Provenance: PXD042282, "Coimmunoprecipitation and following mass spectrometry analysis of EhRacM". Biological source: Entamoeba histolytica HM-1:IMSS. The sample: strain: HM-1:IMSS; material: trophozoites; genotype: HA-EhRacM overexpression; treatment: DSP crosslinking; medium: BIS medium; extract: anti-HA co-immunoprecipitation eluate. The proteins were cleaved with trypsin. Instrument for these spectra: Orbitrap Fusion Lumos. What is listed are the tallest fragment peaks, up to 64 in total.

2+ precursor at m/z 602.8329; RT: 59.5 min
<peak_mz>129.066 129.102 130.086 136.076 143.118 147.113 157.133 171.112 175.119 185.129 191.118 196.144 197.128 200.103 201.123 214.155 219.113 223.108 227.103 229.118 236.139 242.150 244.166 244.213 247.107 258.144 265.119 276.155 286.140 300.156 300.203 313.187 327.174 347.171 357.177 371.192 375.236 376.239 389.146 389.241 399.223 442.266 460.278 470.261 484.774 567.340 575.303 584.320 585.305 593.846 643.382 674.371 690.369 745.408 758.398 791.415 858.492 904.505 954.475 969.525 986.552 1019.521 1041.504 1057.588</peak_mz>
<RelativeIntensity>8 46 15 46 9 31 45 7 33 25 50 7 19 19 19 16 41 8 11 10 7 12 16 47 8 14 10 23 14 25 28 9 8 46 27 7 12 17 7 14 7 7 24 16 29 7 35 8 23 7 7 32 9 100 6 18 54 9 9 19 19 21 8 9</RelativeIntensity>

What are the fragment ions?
{"y1-18": 129.10, "y1-17": 130.09, "internal-AV-28": 143.12, "y1": 147.11, "internal-AV": 171.11, "a2": 191.12, "internal-AQ": 200.10, "internal-QI-28": 214.16, "b2": 219.11, "internal-QI": 242.15, "y2-18": 258.14, "y2": 276.16, "internal-AVD": 286.14, "internal-AQI": 313.19, "b3": 347.17, "internal-AVDA": 357.18, "y3": 389.24, "internal-IAVD": 399.22, "y4-18": 442.27, "y4": 460.28, "y9-18^2": 484.77, "y5": 575.30, "y6": 674.37, "y7": 745.41, "y8": 858.49, "y9-17": 969.53, "y9": 986.55, "y10": 1057.59}

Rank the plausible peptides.
FAQIAVDAIEK [0.99]
Likely co-fragmented peptide: ALDLTESDIVK, 2+, precursor 602.33. Ions: b2 185.13, b3 300.16, y6 690.37, y7 791.42, y9 1019.52